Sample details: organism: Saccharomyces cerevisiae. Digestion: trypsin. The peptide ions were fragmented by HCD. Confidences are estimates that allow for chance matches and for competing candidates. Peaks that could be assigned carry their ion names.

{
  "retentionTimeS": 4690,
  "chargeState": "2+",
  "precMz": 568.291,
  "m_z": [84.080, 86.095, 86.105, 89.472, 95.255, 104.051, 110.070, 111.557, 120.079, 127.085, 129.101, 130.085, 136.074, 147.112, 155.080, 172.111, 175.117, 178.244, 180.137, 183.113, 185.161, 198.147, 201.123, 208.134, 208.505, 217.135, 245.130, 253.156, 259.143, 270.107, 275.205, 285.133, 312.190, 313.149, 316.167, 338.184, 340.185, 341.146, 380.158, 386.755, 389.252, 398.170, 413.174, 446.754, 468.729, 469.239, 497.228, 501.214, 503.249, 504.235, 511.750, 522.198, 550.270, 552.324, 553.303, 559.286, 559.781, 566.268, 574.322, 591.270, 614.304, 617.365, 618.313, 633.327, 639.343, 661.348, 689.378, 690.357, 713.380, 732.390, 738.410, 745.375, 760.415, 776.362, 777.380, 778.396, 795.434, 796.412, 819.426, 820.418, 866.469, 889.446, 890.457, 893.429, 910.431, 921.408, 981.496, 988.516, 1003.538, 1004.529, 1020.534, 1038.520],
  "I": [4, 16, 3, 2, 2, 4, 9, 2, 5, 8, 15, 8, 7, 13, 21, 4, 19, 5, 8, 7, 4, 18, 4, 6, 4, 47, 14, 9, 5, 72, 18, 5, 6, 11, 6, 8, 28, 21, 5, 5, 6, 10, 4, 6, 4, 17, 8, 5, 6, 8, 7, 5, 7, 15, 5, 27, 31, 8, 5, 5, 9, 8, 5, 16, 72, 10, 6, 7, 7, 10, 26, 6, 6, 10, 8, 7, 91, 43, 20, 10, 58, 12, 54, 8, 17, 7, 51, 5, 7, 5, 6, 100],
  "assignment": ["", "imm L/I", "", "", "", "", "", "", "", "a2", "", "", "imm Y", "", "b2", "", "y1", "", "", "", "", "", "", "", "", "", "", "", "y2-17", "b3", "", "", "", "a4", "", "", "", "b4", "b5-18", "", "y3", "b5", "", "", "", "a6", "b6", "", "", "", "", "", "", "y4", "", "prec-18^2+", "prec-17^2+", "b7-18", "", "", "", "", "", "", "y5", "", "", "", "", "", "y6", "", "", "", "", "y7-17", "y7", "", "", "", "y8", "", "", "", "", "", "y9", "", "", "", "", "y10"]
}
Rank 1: PGDAGVSYLTR, probability 99%
Molecular formula: C49H78N14O17; Theoretical neutral mass: 1134.5669 Da; Bonds covered: 9 of 10; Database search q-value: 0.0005; Cleavage: one end was not made by the enzyme